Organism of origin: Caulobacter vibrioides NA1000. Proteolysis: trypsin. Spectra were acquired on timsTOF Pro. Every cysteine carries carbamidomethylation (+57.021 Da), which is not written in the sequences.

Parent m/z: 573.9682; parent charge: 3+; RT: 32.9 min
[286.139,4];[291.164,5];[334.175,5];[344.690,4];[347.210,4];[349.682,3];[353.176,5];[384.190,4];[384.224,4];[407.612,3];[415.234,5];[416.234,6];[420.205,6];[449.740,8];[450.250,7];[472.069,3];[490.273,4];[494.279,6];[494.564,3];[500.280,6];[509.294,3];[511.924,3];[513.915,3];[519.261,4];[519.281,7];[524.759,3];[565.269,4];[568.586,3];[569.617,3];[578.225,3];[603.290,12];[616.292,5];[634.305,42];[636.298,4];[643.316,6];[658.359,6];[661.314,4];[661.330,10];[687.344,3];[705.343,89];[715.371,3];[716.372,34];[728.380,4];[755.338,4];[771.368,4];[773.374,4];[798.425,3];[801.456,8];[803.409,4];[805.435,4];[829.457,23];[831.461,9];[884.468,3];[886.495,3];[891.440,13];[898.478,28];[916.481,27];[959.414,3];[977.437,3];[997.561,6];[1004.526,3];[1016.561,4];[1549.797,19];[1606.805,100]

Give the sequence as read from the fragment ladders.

The precursor's neutral mass is 1718.883 Da, given m/z 573.9682 and charge 3+.

Starting from water plus a proton (19.018), the y series reads from the C-terminus:
y 291.164: +272.146 = a stretch of undetermined residues
y 420.205: +129.041 = E
y 519.281: +99.076 = V
y 634.305: +115.024 = D
y 705.343: +71.038 = A
y 891.440: +186.097 = a gap consistent with W, or S + V
y 1004.526: +113.086 = L/I
y 1549.797: +545.271 = a stretch of undetermined residues
y 1606.805: +57.008 = G
The last y ion falls 113.09 short of MH+, which corresponds to L/I

The b ladder begins at 1.007 (a proton) and is read from the N-terminus:
b 334.175: +333.168 = a gap consistent with F + W
b 490.273: +156.098 = R
b 716.372: +226.099 = a gap consistent with E + P
b 829.457: +113.085 = L/I
b 916.481: +87.024 = S

Joining the ladders at b 334.175 and y 1549.797: 163.07 = Y
Joining the ladders at b 916.481 and y 705.343: 99.07 = V

These singly charged ions give only part of the sequence: LGYR[226.099 Da]LSVADVE[272.146 Da]. Leu and Ile weigh the same, so both are written L.

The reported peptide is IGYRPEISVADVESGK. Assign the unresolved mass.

226.099 Da is PE, whose residues add up to 226.095.
272.146 Da is SGK, whose residues add up to 272.148.
Its calculated mass is 1718.884 Da, and the precursor gives 1718.883.

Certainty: 99%
Ions assigned:
internal-VAD 286.139
y3 291.164
b3 334.175
b6-H2O++ 349.682
y7++ 353.176
b7++ 415.234
y4 420.205
b8-H2O++ 449.740
b4 490.273
y5 519.281
y6-H2O 616.292
y6 634.305
y7-H2O 687.344
y7 705.343
b13++ 715.371
b6 716.372
a7 801.456
b7 829.457
y9 891.440
b8-H2O 898.478
b8 916.481
b9-H2O 997.561
y10 1004.526
y14 1549.797
y15 1606.805